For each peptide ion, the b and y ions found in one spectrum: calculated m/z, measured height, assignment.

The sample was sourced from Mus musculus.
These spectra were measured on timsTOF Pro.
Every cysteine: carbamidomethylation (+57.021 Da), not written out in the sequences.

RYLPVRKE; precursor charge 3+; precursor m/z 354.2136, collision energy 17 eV
(433.26 100) "b(3)+"
(457.29 79) "b(7)++"
(432.26 70) "y(3)+"
(393.24 61) "b(6)++"
(531.32 61) "y(4)+"
(315.19 46) "b(5)++"
(741.46 43) "y(6)+"
(628.38 42) "y(5)+"
(320.17 40) "b(2)+"
(629.38 33) "b(5)+"

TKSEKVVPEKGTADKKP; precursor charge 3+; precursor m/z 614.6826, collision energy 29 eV
(358.70 100) "y(7)++"
(863.99 87) "b(16)++"
(317.18 77) "b(3)+"
(422.75 75) "y(8)++"
(673.39 63) "b(6)+"
(574.32 59) "b(5)+"
(735.89 54) "b(14)++"
(1070.58 53) "y(10)+"
(386.73 52) "b(7)++"
(806.95 49) "y(15)++"
(698.91 47) "y(13)++"
(592.34 34) "b(11)++"
(772.46 32) "b(7)+"
(642.86 31) "b(12)++"
(799.94 26) "b(15)++"
(563.83 21) "b(10)++"
(716.39 7) "y(7)+"

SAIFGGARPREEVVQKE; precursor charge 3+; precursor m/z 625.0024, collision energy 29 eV
(735.40 100) "b(14)++"
(863.47 99) "b(16)++"
(685.86 93) "b(13)++"
(727.89 93) "y(13)++"
(557.30 87) "y(9)++"
(699.38 82) "y(12)++"
(404.21 76) "y(3)+"
(801.42 72) "y(14)++"
(799.43 70) "b(15)++"
(857.97 58) "y(15)++"
(636.33 43) "b(12)++"
(760.41 27) "b(8)+"
(602.35 24) "y(5)+"

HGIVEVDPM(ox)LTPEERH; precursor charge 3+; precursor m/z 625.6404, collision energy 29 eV
(563.27 100) "y(9)++"
(667.32 84) "y(5)+"
(750.38 69) "b(7)+"
(424.22 51) "b(8)++"
(312.18 48) "y(2)+"
(407.24 42) "b(4)+"
(570.26 41) "y(4)+"
(635.35 40) "b(6)+"
(860.42 38) "b(15)++"
(670.32 38) "y(11)++"
(620.78 37) "y(10)++"
(784.37 37) "y(13)++"
(869.43 37) "y(15)++"
(881.45 36) "y(7)+"
(768.36 34) "y(6)+"
(604.80 31) "b(11)++"
(441.23 30) "y(7)++"
(994.47 30) "b(9)+"
(308.17 27) "b(3)+"
(497.74 26) "b(9)++"
(847.43 26) "b(8)+"
(536.28 17) "b(5)+"
(1028.48 11) "y(8)+"

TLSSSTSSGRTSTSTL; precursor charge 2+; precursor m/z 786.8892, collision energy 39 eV
(1097.54 100) "y(11)+"
(909.46 73) "y(9)+"
(320.18 68) "y(3)+"
(508.26 58) "y(5)+"
(577.28 52) "b(6)+"
(1065.52 50) "b(11)+"
(476.24 44) "b(5)+"
(996.50 44) "y(10)+"
(822.43 42) "y(8)+"
(751.35 34) "b(8)+"
(609.31 32) "y(6)+"
(302.17 22) "b(3)+"
(765.41 20) "y(7)+"
(964.47 19) "b(10)+"
(421.23 15) "y(4)+"

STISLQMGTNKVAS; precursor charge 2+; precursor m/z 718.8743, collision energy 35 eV
(389.20 100) "b(4)+"
(807.40 96) "y(8)+"
(935.46 87) "y(9)+"
(619.34 70) "y(6)+"
(630.35 57) "b(6)+"
(1048.55 57) "y(10)+"
(518.29 51) "y(5)+"
(919.46 29) "b(9)+"
(761.39 23) "b(7)+"
(676.36 10) "y(7)+"
(1033.50 9) "b(10)+"

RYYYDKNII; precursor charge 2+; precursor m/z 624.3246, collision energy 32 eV
(483.24 100) "b(3)+"
(761.33 90) "b(5)+"
(320.17 79) "b(2)+"
(602.35 74) "y(5)+"
(765.41 52) "y(6)+"
(889.42 49) "b(6)+"
(646.30 35) "b(4)+"
(1003.46 20) "b(7)+"

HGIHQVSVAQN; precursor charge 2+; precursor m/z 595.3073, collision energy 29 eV
(929.50 100) "b(9)+"
(672.36 95) "b(6)+"
(308.17 82) "b(3)+"
(518.26 74) "y(5)+"
(445.23 71) "b(4)+"
(759.39 70) "b(7)+"
(332.16 68) "y(3)+"
(617.33 68) "y(6)+"
(995.53 57) "y(9)+"
(858.46 55) "b(8)+"
(573.29 54) "b(5)+"
(1057.55 42) "b(10)+"

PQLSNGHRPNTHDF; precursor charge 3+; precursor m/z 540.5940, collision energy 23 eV
(761.86 100) "y(13)++"
(670.33 81) "b(12)++"
(601.80 64) "b(11)++"
(697.83 63) "y(12)++"
(597.77 59) "y(10)++"
(727.85 55) "b(13)++"
(418.17 51) "y(3)+"
(730.32 50) "y(6)+"
(641.29 47) "y(11)++"
(551.28 44) "b(10)++"
(540.28 41) "b(5)+"
(339.20 36) "b(3)+"
(1080.50 27) "y(9)+"
(540.75 13) "y(9)++"
(886.42 6) "y(7)+"

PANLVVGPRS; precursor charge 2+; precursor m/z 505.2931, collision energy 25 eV
(912.53 100) "y(9)+"
(727.45 87) "y(7)+"
(841.49 75) "y(8)+"
(396.22 72) "b(4)+"
(614.36 64) "y(6)+"
(495.29 63) "b(5)+"
(515.29 52) "y(5)+"
(594.36 44) "b(6)+"
(416.23 25) "y(4)+"

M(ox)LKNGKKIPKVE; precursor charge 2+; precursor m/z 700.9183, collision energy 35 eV
(560.29 100) "b(5)+"
(472.28 97) "y(4)+"
(841.55 45) "y(7)+"
(898.57 43) "y(8)+"
(816.48 35) "b(7)+"
(375.22 34) "y(3)+"
(1012.61 34) "y(9)+"
(929.56 24) "b(8)+"
(585.36 19) "y(5)+"
(713.46 16) "y(6)+"
(688.38 15) "b(6)+"

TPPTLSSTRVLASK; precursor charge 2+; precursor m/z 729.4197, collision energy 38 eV
(305.18 100) "y(3)+"
(673.44 82) "y(6)+"
(296.16 81) "b(3)+"
(861.52 74) "y(8)+"
(418.27 64) "y(4)+"
(948.55 51) "y(9)+"
(510.29 50) "b(5)+"
(597.32 48) "b(6)+"
(774.48 43) "y(7)+"
(1061.63 31) "y(10)+"